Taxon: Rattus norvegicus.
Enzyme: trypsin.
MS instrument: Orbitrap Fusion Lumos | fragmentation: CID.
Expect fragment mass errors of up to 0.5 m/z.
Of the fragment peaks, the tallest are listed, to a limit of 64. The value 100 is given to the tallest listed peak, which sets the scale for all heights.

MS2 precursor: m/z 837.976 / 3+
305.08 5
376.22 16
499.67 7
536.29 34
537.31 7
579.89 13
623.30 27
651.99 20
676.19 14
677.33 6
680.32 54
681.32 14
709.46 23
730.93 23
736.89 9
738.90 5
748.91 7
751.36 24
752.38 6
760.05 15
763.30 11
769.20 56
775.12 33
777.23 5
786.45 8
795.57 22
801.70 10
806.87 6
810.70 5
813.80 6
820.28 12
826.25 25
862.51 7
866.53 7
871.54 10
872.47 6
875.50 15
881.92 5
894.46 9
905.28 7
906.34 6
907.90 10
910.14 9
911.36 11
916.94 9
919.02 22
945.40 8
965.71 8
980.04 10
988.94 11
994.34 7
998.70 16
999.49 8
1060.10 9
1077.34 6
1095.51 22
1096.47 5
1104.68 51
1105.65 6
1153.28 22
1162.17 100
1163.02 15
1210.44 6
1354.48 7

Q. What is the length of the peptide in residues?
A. A total of 20 residues.

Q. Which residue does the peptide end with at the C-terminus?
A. Lysine, K.

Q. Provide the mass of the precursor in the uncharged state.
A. 2510.906 Da [(m/z − 1.00728) × 3].

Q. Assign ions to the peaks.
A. 305.08 b2; 376.22 y1; 499.67 y7^2; 536.29 y2; 537.31 y2 isotope; 579.89 y8^2; 623.30 y3; 651.99 y10^2; 676.19 b5; 677.33 b5 isotope; 680.32 y4; 681.32 y4 isotope; 709.46 y11^2; 748.91 b13-18^2; 751.36 y5; 752.38 y5 isotope; 760.05 y12^2; 763.30 b6; 786.45 y13-18^2; 795.57 y13^2; 801.70 b14^2; 875.50 y14^2; 894.46 y6-17; 905.28 b7-18; 907.90 b16-18^2; 911.36 y6; 916.94 b16^2; 919.02 y15^2; 945.40 b17^2; 980.04 b18-18^2; 988.94 b18^2; 994.34 b8; 998.70 y16^2; 1077.34 b9-18; 1095.51 y18-18^2 or b9; 1104.68 y18^2; 1162.17 y19^2; 1210.44 b10; 1354.48 b12

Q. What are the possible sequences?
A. [Acetyl]-M[Oxidation]DPNC[Carbamidomethyl]SC[Carbamidomethyl]ATDGSC[Carbamidomethyl]SC[Carbamidomethyl]AGSC[Carbamidomethyl]K[TMT6plex]
Conf.: 99%